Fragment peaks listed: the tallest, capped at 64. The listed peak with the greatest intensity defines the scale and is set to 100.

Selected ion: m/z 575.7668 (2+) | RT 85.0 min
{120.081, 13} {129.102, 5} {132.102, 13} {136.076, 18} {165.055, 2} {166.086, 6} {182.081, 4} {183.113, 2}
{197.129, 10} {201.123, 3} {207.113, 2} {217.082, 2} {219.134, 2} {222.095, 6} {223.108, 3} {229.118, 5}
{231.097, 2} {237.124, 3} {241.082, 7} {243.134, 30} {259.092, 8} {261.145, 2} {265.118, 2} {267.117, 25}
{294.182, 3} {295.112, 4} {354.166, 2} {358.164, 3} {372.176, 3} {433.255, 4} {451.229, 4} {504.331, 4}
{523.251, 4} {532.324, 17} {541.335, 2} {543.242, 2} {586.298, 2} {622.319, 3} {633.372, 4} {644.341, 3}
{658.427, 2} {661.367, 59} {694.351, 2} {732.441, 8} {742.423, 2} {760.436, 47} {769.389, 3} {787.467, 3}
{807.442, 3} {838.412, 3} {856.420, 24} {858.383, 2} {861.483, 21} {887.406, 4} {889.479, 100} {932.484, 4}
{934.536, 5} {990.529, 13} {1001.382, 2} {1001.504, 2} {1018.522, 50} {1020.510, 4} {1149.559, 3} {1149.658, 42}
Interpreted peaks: Imm-F 120.08, Imm-Y 136.08, y1 166.09, a2 267.12, y2 294.18, b2 295.11, y4 523.25, y5 622.32, y6 769.39, y7-H2O 838.41, y7 856.42
Peptide call: MYSFVNDKF
Est. probability: 99%
Mods: none; Elemental formula: C54H75N11O15S; Calculated mass: 1149.5165 Da; Matched intensity: 16%; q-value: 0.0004; Neutral mass: 1149.519 Da; Order not shown by the fragments: M1-Y2, N6-D7

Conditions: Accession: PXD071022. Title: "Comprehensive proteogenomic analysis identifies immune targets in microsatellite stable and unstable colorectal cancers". The sample originates from Homo sapiens. Recorded for this sample: material: primary tumor tissue (large intestine); clinical group: colorectal adenocarcinoma; extract: HLA class I peptides (W6/32 immunoprecipitation). Was there a digestion step? No, the peptides were measured without protease treatment. Instrument of acquisition: Orbitrap Ascend.